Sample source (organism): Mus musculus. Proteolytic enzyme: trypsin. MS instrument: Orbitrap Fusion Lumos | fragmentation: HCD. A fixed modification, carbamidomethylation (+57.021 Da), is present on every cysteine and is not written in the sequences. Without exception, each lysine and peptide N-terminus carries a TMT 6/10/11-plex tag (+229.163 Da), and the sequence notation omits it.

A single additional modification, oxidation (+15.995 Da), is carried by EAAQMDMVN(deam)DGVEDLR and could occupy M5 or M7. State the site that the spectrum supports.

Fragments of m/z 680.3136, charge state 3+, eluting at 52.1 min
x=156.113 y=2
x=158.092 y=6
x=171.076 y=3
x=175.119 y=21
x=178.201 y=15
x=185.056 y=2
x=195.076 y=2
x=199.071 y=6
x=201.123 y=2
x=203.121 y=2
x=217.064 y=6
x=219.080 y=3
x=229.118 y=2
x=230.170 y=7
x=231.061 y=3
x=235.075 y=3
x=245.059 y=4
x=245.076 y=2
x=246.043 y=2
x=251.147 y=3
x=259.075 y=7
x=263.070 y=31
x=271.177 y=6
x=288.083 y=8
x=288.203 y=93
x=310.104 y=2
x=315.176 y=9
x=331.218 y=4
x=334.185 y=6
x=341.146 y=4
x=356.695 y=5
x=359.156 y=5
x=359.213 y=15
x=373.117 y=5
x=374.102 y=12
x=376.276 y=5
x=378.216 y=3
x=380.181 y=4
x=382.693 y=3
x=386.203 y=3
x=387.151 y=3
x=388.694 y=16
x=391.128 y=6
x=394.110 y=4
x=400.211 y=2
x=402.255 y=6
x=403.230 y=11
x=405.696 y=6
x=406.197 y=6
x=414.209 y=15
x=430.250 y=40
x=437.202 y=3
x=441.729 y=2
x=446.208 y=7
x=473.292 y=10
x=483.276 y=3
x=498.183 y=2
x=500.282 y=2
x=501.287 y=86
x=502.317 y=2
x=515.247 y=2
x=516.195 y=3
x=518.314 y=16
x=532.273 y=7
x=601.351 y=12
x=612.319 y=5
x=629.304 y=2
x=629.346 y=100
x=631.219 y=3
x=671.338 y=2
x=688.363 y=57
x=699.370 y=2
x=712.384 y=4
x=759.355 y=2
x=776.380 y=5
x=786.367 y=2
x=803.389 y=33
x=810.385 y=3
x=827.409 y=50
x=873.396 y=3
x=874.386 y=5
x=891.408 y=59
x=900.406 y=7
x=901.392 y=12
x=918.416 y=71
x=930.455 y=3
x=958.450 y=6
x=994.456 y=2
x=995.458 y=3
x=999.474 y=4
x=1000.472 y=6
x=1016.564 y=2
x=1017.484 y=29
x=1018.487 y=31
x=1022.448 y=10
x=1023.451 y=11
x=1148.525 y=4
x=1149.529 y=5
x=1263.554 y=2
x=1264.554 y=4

With the modification at M5, the peptide reads EAAQM(ox)DMVN(deam)DGVEDLR. Putting the modification on M5 matches b5 at 776.380, b6 at 891.408 and y10 at 1148.525; putting it on M7 does not.

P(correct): 99%
Labelled peaks: 158.09 [y1-NH3], 175.12 [y1], 201.12 [int. VE-CO], 229.12 [int. VE], 230.17 [intact tag], 231.06 [int. N(deam)D], 235.08 [int. M(ox)D-CO], 245.08 [int. ED], 263.07 [int. M(ox)D], 271.18 [y2-NH3], 288.08 [int. N(deam)DG], 288.20 [y2], 331.22 [a1], 359.21 [b1], 386.20 [y3-NH3], 387.15 [int. VN(deam)DG], 391.13 [int. QM(ox)D], 394.11 [int. M(ox)DM], 402.26 [a2], 403.23 [y3], 430.25 [b2], 473.29 [a3], 483.28 [b3-H2O], 501.29 [b3], 515.25 [y4-NH3], 532.27 [y4], 601.35 [a4], 612.32 [b4-NH3], 629.35 [b4], 671.34 [y6-NH3], 688.36 [y6], 712.38 [b5-CH4SO], 759.36 [b5-NH3], 776.38 [b5], 786.37 [y7-NH3], 803.39 [y7], 827.41 [b6-CH4SO], 873.40 [b6-H2O], 874.39 [b6-NH3], 891.41 [b6], 900.41 [y8-H2O], 901.39 [y8-NH3], 918.42 [y8], 958.45 [b7-CH4SO], 994.46 [a7], 999.47 [y9-H2O], 1017.48 [y9], 1018.49 [y9 isotope], 1022.45 [b7], 1023.45 [b7 isotope], 1148.53 [y10], 1149.53 [y10 isotope], 1263.55 [y11]